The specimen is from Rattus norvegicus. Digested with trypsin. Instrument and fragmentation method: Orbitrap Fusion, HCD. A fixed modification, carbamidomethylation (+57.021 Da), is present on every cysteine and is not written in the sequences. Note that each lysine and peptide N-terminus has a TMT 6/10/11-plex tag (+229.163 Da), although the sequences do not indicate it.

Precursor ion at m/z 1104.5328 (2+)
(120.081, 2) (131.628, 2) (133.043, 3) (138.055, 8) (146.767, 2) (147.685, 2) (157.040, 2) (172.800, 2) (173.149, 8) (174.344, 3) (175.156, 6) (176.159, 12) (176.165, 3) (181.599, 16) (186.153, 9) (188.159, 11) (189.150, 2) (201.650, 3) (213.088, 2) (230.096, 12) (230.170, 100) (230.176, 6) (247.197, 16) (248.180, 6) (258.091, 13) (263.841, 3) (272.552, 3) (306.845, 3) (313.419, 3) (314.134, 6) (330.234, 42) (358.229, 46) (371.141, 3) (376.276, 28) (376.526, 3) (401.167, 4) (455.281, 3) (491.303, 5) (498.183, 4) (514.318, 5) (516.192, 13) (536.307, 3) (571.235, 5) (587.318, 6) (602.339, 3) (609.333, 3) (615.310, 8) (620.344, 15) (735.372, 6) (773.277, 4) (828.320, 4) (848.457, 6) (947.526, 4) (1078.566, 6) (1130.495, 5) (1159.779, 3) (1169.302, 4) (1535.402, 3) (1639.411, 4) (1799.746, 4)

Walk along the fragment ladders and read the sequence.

Neutral mass 2207.051 Da (precursor m/z 1104.5328, 2+).

For the y series, read from the C-terminus and start from water plus a proton (19.018):
y1 376.276: +357.258 = K(+229.16)
y2 491.303: +115.027 = D
y3 620.344: +129.041 = E
y4 735.372: +115.028 = D
y5 848.457: +113.085 = L/I
y6 947.526: +99.069 = V
y7 1078.566: +131.040 = M
MH+ minus the last y ion: 1129.49 = a gap, left open

In the b series, reading runs from the N-terminus and begins at a proton (1.007):
b1 358.229: +357.222 = Q with the terminal +229.16
b2 455.281: +97.052 = P
b3 615.310: +160.029 = C(+57.02)
b ion 1130.495: +515.185 = a gap, left open

That gives QPC<gap 515.185>MVLDEDK; these steps do not settle the rest. Leu and Ile weigh the same, so both are written L.

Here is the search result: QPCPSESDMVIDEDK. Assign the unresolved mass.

515.185: PSESD, 515.186 by calculation
Whole peptide: calculated 2207.049 Da, measured 2207.051.

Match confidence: near certain
Fragment matches:
376.276,y1
491.303,y2
620.344,y3
735.372,y4
848.457,y5
947.526,y6
1078.566,y7
358.229,b1
455.281,b2
615.310,b3
1130.495,b8
602.339,y3-H2O
330.234,a1
587.318,a3
314.134,int PSE
401.167,int PSES
516.192,int PSESD
133.043,imm. C(cam)
230.170,cleaved tag